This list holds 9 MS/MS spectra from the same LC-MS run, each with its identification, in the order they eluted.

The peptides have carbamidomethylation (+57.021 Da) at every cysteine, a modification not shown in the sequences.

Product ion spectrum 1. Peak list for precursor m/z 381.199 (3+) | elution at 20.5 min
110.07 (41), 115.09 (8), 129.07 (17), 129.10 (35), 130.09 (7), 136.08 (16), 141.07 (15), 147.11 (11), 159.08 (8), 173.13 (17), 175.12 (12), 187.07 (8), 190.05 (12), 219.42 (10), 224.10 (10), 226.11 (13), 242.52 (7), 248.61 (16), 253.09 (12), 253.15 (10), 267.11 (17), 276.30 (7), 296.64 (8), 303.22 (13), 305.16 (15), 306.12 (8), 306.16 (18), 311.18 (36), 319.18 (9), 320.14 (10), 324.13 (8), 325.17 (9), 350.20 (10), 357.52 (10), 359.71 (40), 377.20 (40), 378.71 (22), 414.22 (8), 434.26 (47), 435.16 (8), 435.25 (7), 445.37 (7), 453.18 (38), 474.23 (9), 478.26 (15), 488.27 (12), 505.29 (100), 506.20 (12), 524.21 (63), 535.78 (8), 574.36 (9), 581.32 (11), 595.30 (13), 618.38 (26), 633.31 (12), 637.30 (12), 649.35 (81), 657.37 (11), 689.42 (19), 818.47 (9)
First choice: ADHEALAMRK (very high)
Modified residues: none
Explained intensity: 51%
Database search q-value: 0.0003
From protein: Endoplasmic reticulum transmembrane protein (BCAP31, A0A6J0TJQ0)
Observed mass: 1140.575 Da
Explained peaks:
110.07 41 imm. H
115.09 8 ?
129.07 17 ?
129.10 35 y1-18
130.09 7 y1-17
136.08 16 ?
141.07 15 ?
147.11 11 y1
159.08 8 a2
173.13 17 ?
175.12 12 ?
187.07 8 b2
190.05 12 ?
219.42 10 ?
224.10 10 ?
226.11 13 ?
242.52 7 ?
248.61 16 ?
253.09 12 internal DH
253.15 10 y4(2+)
267.11 17 internal HE
276.30 7 ?
296.64 8 ?
303.22 13 y2
305.16 15 ?
306.12 8 b3-18
306.16 18 ?
311.18 36 ?
319.18 9 y8(3+)
320.14 10 ?
324.13 8 b3
325.17 9 ?
350.20 10 ?
357.52 10 ?
359.71 40 ?
377.20 40 ?
378.71 22 ?
414.22 8 ?
434.26 47 y3
435.16 8 b4-18
435.25 7 ?
445.37 7 ?
453.18 38 b4
474.23 9 ?
478.26 15 y8(2+)
488.27 12 y4-17
505.29 100 y4
506.20 12 b5-18
524.21 63 b5
535.78 8 y9(2+)
574.36 9 ?
581.32 11 ?
595.30 13 ?
618.38 26 y5
633.31 12 ?
637.30 12 b6
649.35 81 ?
657.37 11 ?
689.42 19 y6
818.47 9 y7

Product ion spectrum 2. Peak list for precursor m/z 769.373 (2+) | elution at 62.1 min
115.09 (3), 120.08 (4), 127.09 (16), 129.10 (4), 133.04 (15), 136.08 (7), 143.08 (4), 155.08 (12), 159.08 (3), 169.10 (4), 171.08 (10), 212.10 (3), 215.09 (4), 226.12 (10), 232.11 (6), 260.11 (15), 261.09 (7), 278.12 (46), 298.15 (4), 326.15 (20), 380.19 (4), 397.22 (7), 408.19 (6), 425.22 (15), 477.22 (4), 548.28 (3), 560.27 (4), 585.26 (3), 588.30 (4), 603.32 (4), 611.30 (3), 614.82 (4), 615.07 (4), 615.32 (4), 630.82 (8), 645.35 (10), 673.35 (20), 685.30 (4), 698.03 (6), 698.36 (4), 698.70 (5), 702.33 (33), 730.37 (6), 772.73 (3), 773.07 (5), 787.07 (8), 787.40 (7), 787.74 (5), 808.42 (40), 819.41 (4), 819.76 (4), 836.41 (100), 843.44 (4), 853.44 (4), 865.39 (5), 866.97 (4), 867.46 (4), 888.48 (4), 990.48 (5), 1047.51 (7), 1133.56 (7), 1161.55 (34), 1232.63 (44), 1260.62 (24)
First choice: RGSVCLYPGGNVCV (high)
Modified residues: only the fixed ones
Explained intensity: 71%
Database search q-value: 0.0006
From protein: Uncharacterized protein (LOC140702845, A0ABM5F4W3)
Observed mass: 1536.731 Da
Explained peaks:
115.09 3 ?
120.08 4 ?
127.09 16 internal PG-28
129.10 4 ?
133.04 15 imm. C(cam)
136.08 7 imm. Y
143.08 4 ?
155.08 12 internal PG
159.08 3 ?
169.10 4 ?
171.08 10 ?
212.10 3 internal PGG
215.09 4 ?
226.12 10 ?
232.11 6 ?
260.11 15 y2-18
261.09 7 ?
278.12 46 y2
298.15 4 ?
326.15 20 internal PGGN
380.19 4 ?
397.22 7 ?
408.19 6 ?
425.22 15 internal PGGNV
477.22 4 ?
548.28 3 ?
560.27 4 ?
585.26 3 ?
588.30 4 ?
603.32 4 ?
611.30 3 ?
614.82 4 ?
615.07 4 ?
615.32 4 ?
630.82 8 b12(2+)
645.35 10 a6
673.35 20 b6
685.30 4 y7-17
698.03 6 ?
698.36 4 ?
698.70 5 ?
702.33 33 y7
730.37 6 ?
772.73 3 ?
773.07 5 ?
787.07 8 ?
787.40 7 ?
787.74 5 ?
808.42 40 a7
819.41 4 ?
819.76 4 ?
836.41 100 b7
843.44 4 ?
853.44 4 ?
865.39 5 y8
866.97 4 ?
867.46 4 ?
888.48 4 ?
990.48 5 b9
1047.51 7 b10
1133.56 7 a11
1161.55 34 b11
1232.63 44 a12
1260.62 24 b12

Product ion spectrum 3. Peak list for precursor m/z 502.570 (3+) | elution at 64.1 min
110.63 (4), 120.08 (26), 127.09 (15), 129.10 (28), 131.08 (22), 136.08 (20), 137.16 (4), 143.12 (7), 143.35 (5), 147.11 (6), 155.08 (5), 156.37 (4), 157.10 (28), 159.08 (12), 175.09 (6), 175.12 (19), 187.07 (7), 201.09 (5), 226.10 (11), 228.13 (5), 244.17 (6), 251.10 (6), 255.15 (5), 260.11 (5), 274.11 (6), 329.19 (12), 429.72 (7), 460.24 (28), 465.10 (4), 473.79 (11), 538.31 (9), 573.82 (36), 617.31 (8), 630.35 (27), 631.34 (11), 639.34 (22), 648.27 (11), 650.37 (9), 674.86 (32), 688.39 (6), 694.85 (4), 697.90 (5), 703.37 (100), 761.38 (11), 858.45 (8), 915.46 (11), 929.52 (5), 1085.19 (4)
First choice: SADYGPGPMGIMGPR (very high)
Modified residues: none
Explained intensity: 31%
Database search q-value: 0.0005
From protein: Collagen alpha-2(I) chain (COL1A2, A0ABM5GML4)
Observed mass: 1504.688 Da
Explained peaks:
110.63 4 ?
120.08 26 ?
127.09 15 ?
129.10 28 ?
131.08 22 a2
136.08 20 imm. Y
137.16 4 ?
143.12 7 ?
143.35 5 ?
147.11 6 ?
155.08 5 ?
156.37 4 ?
157.10 28 ?
159.08 12 b2
175.09 6 ?
175.12 19 y1
187.07 7 ?
201.09 5 ?
226.10 11 ?
228.13 5 ?
244.17 6 ?
251.10 6 ?
255.15 5 y2-17
260.11 5 ?
274.11 6 b3
329.19 12 y3
429.72 7 y8(2+)
460.24 28 y4
465.10 4 ?
473.79 11 ?
538.31 9 ?
573.82 36 ?
617.31 8 ?
630.35 27 y6
631.34 11 ?
639.34 22 ?
648.27 11 b7
650.37 9 ?
674.86 32 ?
688.39 6 ?
694.85 4 ?
697.90 5 ?
703.37 100 ?
761.38 11 y7
858.45 8 y8
915.46 11 y9
929.52 5 ?
1085.19 4 ?

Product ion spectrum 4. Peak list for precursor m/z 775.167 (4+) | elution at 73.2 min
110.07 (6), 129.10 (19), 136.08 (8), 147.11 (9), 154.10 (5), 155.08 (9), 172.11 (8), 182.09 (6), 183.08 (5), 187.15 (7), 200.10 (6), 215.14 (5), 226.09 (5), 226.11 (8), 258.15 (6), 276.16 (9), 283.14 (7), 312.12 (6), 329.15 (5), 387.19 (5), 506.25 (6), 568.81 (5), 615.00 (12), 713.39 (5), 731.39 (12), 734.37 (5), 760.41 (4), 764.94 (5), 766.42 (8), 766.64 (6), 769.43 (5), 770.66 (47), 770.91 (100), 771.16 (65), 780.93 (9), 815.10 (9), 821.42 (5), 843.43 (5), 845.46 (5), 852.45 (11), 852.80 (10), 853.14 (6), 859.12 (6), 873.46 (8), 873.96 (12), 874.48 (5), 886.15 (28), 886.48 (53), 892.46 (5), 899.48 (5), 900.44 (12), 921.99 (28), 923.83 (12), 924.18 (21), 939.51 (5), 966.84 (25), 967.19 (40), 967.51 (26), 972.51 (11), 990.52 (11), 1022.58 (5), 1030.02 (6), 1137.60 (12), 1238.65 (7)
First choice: QAEITIRVQDTPGQVGGPIRFTNITEEK (very high)
Modified residues: none
Explained intensity: 72%
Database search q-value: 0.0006
From protein: Titin (TTN, A0ABM5EUM0)
Observed mass: 3096.639 Da
Explained peaks:
110.07 6 ?
129.10 19 y1-18
136.08 8 ?
147.11 9 y1
154.10 5 ?
155.08 9 internal PG
172.11 8 a2
182.09 6 b2-18
183.08 5 b2-17
187.15 7 internal IT-28
200.10 6 b2
215.14 5 internal IT
226.09 5 ?
226.11 8 ?
258.15 6 y2-18
276.16 9 y2
283.14 7 internal PGQ
312.12 6 b3-17
329.15 5 b3
387.19 5 y3-18
506.25 6 y4
568.81 5 b10-18(2+)
615.00 12 y17(3+)
713.39 5 ?
731.39 12 y13(2+)
734.37 5 ?
760.41 4 b14-18(2+)
764.94 5 ?
766.42 8 ?
766.64 6 ?
769.43 5 ?
770.66 47 parent-18(4+)
770.91 100 parent-17(4+)
771.16 65 parent-17(4+) 13C
780.93 9 y14(2+)
815.10 9 ?
821.42 5 ?
843.43 5 ?
845.46 5 ?
852.45 11 y23(3+)
852.80 10 ?
853.14 6 ?
859.12 6 ?
873.46 8 y16(2+)
873.96 12 y16(2+) 13C
874.48 5 ?
886.15 28 y24(3+)
886.48 53 y24(3+) 13C
892.46 5 ?
899.48 5 ?
900.44 12 ?
921.99 28 y17(2+)
923.83 12 y25(3+)
924.18 21 ?
939.51 5 ?
966.84 25 y26(3+)
967.19 40 ?
967.51 26 ?
972.51 11 y18(2+)
990.52 11 y27(3+)
1022.58 5 b9-17
1030.02 6 y19(2+)
1137.60 12 y9
1238.65 7 b11-17

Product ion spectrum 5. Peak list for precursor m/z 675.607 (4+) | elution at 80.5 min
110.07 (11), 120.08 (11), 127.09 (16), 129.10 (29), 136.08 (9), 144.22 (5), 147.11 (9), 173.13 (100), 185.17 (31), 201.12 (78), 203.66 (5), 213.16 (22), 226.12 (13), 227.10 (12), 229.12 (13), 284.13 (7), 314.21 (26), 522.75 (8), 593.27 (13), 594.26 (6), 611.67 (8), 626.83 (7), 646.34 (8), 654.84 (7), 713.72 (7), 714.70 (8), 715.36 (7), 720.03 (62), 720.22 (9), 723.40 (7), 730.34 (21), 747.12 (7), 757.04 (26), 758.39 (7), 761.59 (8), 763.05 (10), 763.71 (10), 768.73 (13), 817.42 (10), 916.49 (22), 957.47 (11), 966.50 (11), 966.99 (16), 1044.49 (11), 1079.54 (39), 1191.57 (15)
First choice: SLLVEPEGIEKDVVFSNLHCAGSAK (high)
Modified residues: only the fixed ones
Explained intensity: 71%
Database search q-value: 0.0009
From protein: Alpha-2-macroglobulin-like (LOC110071443, A0ABM5FGS4)
Observed mass: 2698.399 Da
Explained peaks:
110.07 11 imm. H
120.08 11 imm. F
127.09 16 ?
129.10 29 y1-18
136.08 9 ?
144.22 5 ?
147.11 9 y1
173.13 100 a2
185.17 31 internal LV-28
201.12 78 b2
203.66 5 ?
213.16 22 internal LV
226.12 13 ?
227.10 12 internal EP
229.12 13 internal VE
284.13 7 internal PEG
314.21 26 b3
522.75 8 y10(2+)
593.27 13 y6
594.26 6 ?
611.67 8 ?
626.83 7 ?
646.34 8 ?
654.84 7 ?
713.72 7 ?
714.70 8 ?
715.36 7 ?
720.03 62 y20(3+)
720.22 9 ?
723.40 7 ?
730.34 21 y7
747.12 7 ?
757.04 26 ?
758.39 7 ?
761.59 8 ?
763.05 10 y21(3+)
763.71 10 ?
768.73 13 ?
817.42 10 ?
916.49 22 ?
957.47 11 y9
966.50 11 y18(2+)
966.99 16 y18(2+) 13C
1044.49 11 y10
1079.54 39 y20(2+)
1191.57 15 y11

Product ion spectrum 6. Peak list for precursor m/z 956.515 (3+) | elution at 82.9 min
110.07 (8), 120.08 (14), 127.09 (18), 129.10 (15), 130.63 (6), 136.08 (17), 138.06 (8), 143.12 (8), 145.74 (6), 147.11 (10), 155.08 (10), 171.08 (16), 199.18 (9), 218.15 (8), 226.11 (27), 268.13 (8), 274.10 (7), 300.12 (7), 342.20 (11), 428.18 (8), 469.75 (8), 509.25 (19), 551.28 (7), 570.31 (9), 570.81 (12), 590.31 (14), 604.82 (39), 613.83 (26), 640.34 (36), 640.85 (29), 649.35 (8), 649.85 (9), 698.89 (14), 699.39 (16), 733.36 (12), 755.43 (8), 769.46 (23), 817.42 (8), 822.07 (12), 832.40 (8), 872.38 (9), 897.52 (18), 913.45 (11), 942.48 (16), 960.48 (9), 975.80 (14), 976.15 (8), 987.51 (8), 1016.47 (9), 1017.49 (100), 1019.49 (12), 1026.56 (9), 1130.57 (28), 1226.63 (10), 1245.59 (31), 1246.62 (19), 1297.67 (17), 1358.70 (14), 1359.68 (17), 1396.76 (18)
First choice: ATVERLVQQGGSAVLLDLPQSDGESVAK (high)
Modified residues: none
Explained intensity: 57%
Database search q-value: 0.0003
From protein: 3-hydroxyacyl-CoA dehydrogenase type-2 (HSD17B10, A0A6J0VAS8)
Observed mass: 2866.523 Da
Explained peaks:
110.07 8 ?
120.08 14 ?
127.09 18 ?
129.10 15 y1-18
130.63 6 ?
136.08 17 ?
138.06 8 ?
143.12 8 ?
145.74 6 ?
147.11 10 y1
155.08 10 b2-18
171.08 16 ?
199.18 9 ?
218.15 8 y2
226.11 27 ?
268.13 8 ?
274.10 7 ?
300.12 7 ?
342.20 11 internal LLD
428.18 8 internal PQSD
469.75 8 ?
509.25 19 y10(2+)
551.28 7 ?
570.31 9 b11(2+)
570.81 12 b11(2+) 13C
590.31 14 y6
604.82 39 b12-18(2+)
613.83 26 b12(2+)
640.34 36 b13-18(2+)
640.85 29 ?
649.35 8 b13(2+)
649.85 9 b13(2+) 13C
698.89 14 b14(2+)
699.39 16 ?
733.36 12 ?
755.43 8 b15(2+)
769.46 23 b7
817.42 8 ?
822.07 12 ?
832.40 8 ?
872.38 9 ?
897.52 18 b8
913.45 11 y19-17(2+)
942.48 16 ?
960.48 9 ?
975.80 14 ?
976.15 8 ?
987.51 8 ?
1016.47 9 ?
1017.49 100 y10
1019.49 12 ?
1026.56 9 ?
1130.57 28 y11
1226.63 10 b12
1245.59 31 y12
1246.62 19 ?
1297.67 17 b13
1358.70 14 y13
1359.68 17 ?
1396.76 18 b14

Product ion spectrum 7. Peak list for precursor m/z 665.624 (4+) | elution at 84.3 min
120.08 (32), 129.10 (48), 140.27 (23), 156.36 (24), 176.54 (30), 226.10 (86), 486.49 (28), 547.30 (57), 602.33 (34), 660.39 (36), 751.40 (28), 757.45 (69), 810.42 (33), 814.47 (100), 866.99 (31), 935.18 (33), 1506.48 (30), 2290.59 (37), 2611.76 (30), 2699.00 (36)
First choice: IYHSHIDAPKDIATGLIGPLIVCR (high)
Modified residues: only the fixed ones
Explained intensity: 39%
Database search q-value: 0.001
From protein: ferroxidase (CP, A0ABM5G3C7)
Observed mass: 2658.467 Da
Explained peaks:
120.08 32 ?
129.10 48 ?
140.27 23 ?
156.36 24 ?
176.54 30 ?
226.10 86 ?
486.49 28 ?
547.30 57 y4
602.33 34 ?
660.39 36 y5
751.40 28 b6
757.45 69 y6
810.42 33 b15(2+)
814.47 100 y7
866.99 31 ?
935.18 33 ?
1506.48 30 ?
2290.59 37 ?
2611.76 30 ?
2699.00 36 ?

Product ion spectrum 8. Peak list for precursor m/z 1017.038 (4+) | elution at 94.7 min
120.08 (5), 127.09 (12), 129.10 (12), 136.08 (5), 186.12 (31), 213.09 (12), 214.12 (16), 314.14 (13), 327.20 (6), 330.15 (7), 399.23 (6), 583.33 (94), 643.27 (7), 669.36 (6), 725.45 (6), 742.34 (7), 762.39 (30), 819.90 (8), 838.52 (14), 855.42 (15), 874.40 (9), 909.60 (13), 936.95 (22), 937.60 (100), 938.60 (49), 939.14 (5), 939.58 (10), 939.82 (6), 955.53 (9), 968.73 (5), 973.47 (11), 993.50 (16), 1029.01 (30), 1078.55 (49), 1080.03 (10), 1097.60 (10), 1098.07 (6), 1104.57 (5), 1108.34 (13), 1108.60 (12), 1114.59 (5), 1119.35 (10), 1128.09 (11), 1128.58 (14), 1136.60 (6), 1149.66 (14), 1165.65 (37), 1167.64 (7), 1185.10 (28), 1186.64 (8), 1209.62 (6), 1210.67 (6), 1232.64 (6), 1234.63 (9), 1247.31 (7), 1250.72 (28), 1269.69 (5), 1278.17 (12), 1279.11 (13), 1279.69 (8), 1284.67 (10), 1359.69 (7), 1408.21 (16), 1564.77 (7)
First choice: NVLLERLVPDTPYSVNVVALYADGEGDPSPGQGRTLPR (very high)
Modified residues: none
Explained intensity: 56%
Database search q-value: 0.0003
From protein: Collagen alpha-1(XII) chain isoform X1 (COL12A1, A0ABM5GDJ7)
Observed mass: 4064.123 Da
Explained peaks:
120.08 5 ?
127.09 12 ?
129.10 12 ?
136.08 5 imm. Y
186.12 31 a2
213.09 12 internal PD
214.12 16 b2
314.14 13 internal PDT
327.20 6 b3
330.15 7 ?
399.23 6 internal LER
583.33 94 y11(2+)
643.27 7 ?
669.36 6 y13(2+)
725.45 6 ?
742.34 7 ?
762.39 30 y15(2+)
819.90 8 y16(2+)
838.52 14 b7
855.42 15 y17(2+)
874.40 9 ?
909.60 13 ?
936.95 22 y18(2+)
937.60 100 ?
938.60 49 ?
939.14 5 y27(3+)
939.58 10 ?
939.82 6 ?
955.53 9 b17(2+)
968.73 5 ?
973.47 11 ?
993.50 16 y19(2+)
1029.01 30 y20(2+)
1078.55 49 y21(2+)
1080.03 10 ?
1097.60 10 ?
1098.07 6 ?
1104.57 5 ?
1108.34 13 ?
1108.60 12 ?
1114.59 5 ?
1119.35 10 ?
1128.09 11 y22(2+)
1128.58 14 ?
1136.60 6 ?
1149.66 14 b10
1165.65 37 y11
1167.64 7 ?
1185.10 28 y23(2+)
1186.64 8 ?
1209.62 6 ?
1210.67 6 ?
1232.64 6 ?
1234.63 9 y24(2+)
1247.31 7 ?
1250.72 28 b11
1269.69 5 ?
1278.17 12 ?
1279.11 13 ?
1279.69 8 ?
1284.67 10 y36(3+)
1359.69 7 y26(2+)
1408.21 16 y27(2+)
1564.77 7 y30(2+)

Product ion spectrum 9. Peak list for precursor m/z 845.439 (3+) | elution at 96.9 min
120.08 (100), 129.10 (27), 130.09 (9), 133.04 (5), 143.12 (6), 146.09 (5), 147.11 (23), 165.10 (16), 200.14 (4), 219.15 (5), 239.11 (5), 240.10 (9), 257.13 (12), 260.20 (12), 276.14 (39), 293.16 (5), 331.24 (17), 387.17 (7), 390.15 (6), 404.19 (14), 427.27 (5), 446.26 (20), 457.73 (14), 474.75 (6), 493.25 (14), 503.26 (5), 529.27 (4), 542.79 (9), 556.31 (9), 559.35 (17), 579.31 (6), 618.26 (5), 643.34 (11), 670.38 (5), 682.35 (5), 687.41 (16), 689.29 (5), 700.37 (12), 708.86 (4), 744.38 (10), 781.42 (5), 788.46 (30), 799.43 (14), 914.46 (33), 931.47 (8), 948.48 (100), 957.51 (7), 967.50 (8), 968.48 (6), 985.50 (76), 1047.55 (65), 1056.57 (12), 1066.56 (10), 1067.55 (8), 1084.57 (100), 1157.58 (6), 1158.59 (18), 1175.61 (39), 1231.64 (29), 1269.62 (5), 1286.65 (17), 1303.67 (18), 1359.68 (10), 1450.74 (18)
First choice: KINAEGSVDAVFQQVCTQLDALK (very high)
Modified residues: only the fixed ones
Explained intensity: 91%
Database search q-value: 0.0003
From protein: Adenylate kinase isoenzyme 1 (AK1, A0A6J0TPN0)
Observed mass: 2533.295 Da
Explained peaks:
120.08 100 imm. F
129.10 27 y1-18
130.09 9 y1-17
133.04 5 imm. C(cam)
143.12 6 ?
146.09 5 ?
147.11 23 y1
165.10 16 ?
200.14 4 ?
219.15 5 ?
239.11 5 ?
240.10 9 ?
257.13 12 internal QQ
260.20 12 y2
276.14 39 internal FQ
293.16 5 ?
331.24 17 y3
387.17 7 ?
390.15 6 internal CTQ
404.19 14 internal FQQ
427.27 5 b4
446.26 20 y4
457.73 14 b9(2+)
474.75 6 y8(2+)
493.25 14 b10(2+)
503.26 5 internal VFQQ
529.27 4 ?
542.79 9 b11(2+)
556.31 9 b5
559.35 17 y5
579.31 6 y10-18(2+)
618.26 5 ?
643.34 11 y11-18(2+)
670.38 5 y6-17
682.35 5 b7-18
687.41 16 y6
689.29 5 ?
700.37 12 b7
708.86 4 ?
744.38 10 b14(2+)
781.42 5 b8-18
788.46 30 y7
799.43 14 b8
914.46 33 b9
931.47 8 y8-17
948.48 100 y8
957.51 7 a10
967.50 8 ?
968.48 6 ?
985.50 76 b10
1047.55 65 y9
1056.57 12 a11
1066.56 10 b11-18
1067.55 8 b11-17
1084.57 100 b11
1157.58 6 ?
1158.59 18 y10-17
1175.61 39 y10
1231.64 29 b12
1269.62 5 ?
1286.65 17 y11-17
1303.67 18 y11
1359.68 10 b13
1450.74 18 y12

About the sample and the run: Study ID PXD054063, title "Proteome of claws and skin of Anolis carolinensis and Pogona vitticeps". Species in the dataset: Anolis carolinensis and Pogona vitticeps. Sample details: material: back skin. The digestion used trypsin. Instrument: Orbitrap Exploris 480, HCD.